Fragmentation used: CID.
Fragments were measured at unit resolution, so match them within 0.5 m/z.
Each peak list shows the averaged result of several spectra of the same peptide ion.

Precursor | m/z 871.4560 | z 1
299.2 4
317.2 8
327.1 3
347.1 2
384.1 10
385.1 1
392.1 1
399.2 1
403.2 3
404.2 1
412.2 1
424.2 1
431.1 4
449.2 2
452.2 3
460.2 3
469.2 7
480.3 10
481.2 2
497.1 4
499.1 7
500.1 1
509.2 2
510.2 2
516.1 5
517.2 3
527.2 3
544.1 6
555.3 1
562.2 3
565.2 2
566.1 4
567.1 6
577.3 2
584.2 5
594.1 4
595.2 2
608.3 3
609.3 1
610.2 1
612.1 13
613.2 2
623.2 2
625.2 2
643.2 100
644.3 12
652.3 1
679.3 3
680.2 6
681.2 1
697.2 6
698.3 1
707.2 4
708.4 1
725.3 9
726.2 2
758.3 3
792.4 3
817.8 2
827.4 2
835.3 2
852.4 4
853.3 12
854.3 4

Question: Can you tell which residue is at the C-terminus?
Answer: Lysine, symbol K.

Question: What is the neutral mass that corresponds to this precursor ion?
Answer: That works out to 870.449 Da: (m/z − 1.00728) × 1.

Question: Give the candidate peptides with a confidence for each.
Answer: LDYYGLK (confident, 99%)

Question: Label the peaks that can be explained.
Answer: 643.2 (y5), 612.1 (b5), 853.3 (p-H2O), 644.3 (y5 M+1), 480.3 (y4), 725.3 (b6), 317.2 (y3), 481.2 (y4 M+1), 613.2 (b5 M+1), 726.2 (b6 M+1)